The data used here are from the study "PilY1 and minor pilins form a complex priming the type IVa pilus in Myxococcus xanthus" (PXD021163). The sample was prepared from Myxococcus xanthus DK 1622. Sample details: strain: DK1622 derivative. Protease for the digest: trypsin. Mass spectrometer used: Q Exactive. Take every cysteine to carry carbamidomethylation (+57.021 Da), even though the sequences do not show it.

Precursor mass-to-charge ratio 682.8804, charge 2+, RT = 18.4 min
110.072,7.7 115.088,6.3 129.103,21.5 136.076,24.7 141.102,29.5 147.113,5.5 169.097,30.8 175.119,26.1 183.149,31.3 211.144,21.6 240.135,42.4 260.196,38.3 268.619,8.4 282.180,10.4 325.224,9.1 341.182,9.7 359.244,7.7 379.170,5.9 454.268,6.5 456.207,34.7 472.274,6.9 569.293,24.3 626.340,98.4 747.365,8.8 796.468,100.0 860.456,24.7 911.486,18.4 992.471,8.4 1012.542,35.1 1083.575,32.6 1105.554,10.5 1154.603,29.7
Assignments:
y1 +K: 147.11
y2 +L: 260.20
y4 +PD: 472.27
y7 +PAR: 796.47
y8 +D: 911.49
y9 +T: 1012.54
y10 +A: 1083.58
y11 +A: 1154.60
y12 2+ +P: 626.34
b2 +IP: 211.14
b3 +A: 282.18
b5 +AT: 454.27
b6 +D: 569.29
b11: 1105.55
y1-H2O: 129.10
a2: 183.15
internal PA-CO: 141.10
internal PA: 169.10
internal PAA: 240.14
internal PAAT: 341.18
internal PAATD: 456.21
Best candidate: IPAATDPARPDLK
How sure: 99%
Other candidates: none in contention
Mods: none
Molecular formula: C60H101N17O19
Monoisotopic mass: 1363.7460 Da
Matched intensity: 82%
Bonds covered: 9 of 12
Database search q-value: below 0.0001
Neutral mass: 1363.746 Da
Order not shown by the fragments: P7-R9, P10-D11